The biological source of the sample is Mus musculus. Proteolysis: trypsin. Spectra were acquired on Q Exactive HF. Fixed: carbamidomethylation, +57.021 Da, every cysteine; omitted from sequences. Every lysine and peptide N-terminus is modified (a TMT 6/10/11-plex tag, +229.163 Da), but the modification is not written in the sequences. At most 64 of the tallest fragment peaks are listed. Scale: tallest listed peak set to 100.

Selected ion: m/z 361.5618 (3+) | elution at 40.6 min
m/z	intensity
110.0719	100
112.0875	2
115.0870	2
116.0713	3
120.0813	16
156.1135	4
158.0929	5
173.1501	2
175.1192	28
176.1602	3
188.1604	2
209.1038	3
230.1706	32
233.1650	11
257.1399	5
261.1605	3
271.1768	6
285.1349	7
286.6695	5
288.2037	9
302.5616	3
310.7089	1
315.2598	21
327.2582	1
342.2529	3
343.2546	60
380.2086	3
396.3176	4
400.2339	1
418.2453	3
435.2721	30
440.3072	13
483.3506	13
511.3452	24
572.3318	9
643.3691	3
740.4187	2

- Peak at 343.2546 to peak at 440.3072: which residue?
  A difference of 97.0526 is observed; it matches proline (P), residue mass 97.0528.

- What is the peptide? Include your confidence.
  LPAHFLR
How sure: 99%

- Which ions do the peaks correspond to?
  110.0719: imm. H | 112.0875: imm. R-NH3 | 120.0813: imm. F | 158.0929: y1-NH3 | 175.1192: y1 | 209.1038: internal-AH | 230.1706: whole tag | 233.1650: internal-FL-CO | 257.1399: internal-HF-CO | 261.1605: internal-FL | 271.1768: y2-NH3 | 285.1349: internal-HF | 286.6695: y4++ | 288.2037: y2 | 315.2598: a1 | 343.2546: b1 | 418.2453: y3-NH3 | 435.2721: y3 | 440.3072: b2 | 483.3506: a3 | 511.3452: b3 | 572.3318: y4 | 643.3691: y5 | 740.4187: y6

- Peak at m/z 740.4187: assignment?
  The peak at m/z 740.4187 is the ion y6, which here means the last 6 residues (PAHFLR), charge 1+.